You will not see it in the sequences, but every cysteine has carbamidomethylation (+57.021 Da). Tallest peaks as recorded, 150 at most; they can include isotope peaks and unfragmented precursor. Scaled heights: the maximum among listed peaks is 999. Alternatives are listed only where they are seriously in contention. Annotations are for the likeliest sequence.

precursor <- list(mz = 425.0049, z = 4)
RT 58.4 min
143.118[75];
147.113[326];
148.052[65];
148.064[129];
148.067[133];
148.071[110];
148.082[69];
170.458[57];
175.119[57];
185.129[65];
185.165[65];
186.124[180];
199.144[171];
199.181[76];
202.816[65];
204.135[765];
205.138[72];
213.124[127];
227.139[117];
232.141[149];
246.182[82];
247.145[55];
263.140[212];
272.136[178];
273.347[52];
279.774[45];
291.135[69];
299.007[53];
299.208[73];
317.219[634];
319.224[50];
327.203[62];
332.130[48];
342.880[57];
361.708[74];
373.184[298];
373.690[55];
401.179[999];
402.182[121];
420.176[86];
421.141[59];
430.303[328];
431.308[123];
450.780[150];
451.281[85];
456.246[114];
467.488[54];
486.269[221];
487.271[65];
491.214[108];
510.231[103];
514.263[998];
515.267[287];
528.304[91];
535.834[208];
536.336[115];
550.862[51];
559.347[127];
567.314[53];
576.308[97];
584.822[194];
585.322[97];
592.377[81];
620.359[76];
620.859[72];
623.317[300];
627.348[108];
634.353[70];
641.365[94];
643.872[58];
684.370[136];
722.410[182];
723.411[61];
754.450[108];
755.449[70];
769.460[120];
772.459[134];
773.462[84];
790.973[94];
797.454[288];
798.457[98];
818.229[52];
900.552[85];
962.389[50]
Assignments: 147.11 -> y1 | 186.12 -> y2-H2O | 204.14 -> y2 | 205.14 -> y2 isotope | 272.14 -> b2 | 299.21 -> y3-H2O | 317.22 -> y3 | 327.20 -> int NVI | 373.18 -> a3 | 401.18 -> b3 | 402.18 -> b3 isotope | 430.30 -> y4 | 431.31 -> y4 isotope | 450.78 -> y8^2 | 451.28 -> y8^2 isotope | 456.25 -> int ENVI | 486.27 -> a4 | 487.27 -> a4 isotope | 514.26 -> b4 | 515.27 -> b4 isotope | 535.83 -> y10^2 | 536.34 -> y10^2 isotope | 576.31 -> b10-NH3^2 | 584.82 -> b10^2 | 585.32 -> b10^2 isotope | 592.38 -> y11^2 | 627.35 -> b5 | 634.35 -> b11^2 | 684.37 -> b6 | 754.45 -> y7-H2O | 755.45 -> y7-H2O isotope | 769.46 -> a7 | 772.46 -> y7 | 773.46 -> y7 isotope | 797.45 -> b7 | 798.46 -> b7 isotope | 900.55 -> y8
Matches: {"RDELLGLKENVIIGK": 0.99}
Formula: C75H133N21O23
Calculated mass: 1695.9883 Da
Precursor error: +1.3 ppm
Intensity explained: 66%
Backbone bonds with an ion: 12 of 14
Order not shown by the fragments: R1-D2, E9-N10

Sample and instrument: Crosslinking mass spectrometry was used to probe how binding of the delta subunit and HelD reshapes Bacillus subtilis RNA polymerase. RNAP purified from a helD/rpoE deletion strain was assembled alone, with delta, with HelD, or with both. Each complex was crosslinked with sulfo-SDA and analysed unfractionated and as size-exclusion fractions enriched for crosslinked peptides. Experimental condition: organism: Bacillus subtilis; material: purified RNA polymerase complex; genotype: RNAP from helD and rpoE (delta) deletion strain; treatment: delta and HelD added; extract: unfractionated digest (10%). Digestion enzyme: trypsin. The experiment used Orbitrap Fusion Lumos as its mass spectrometer.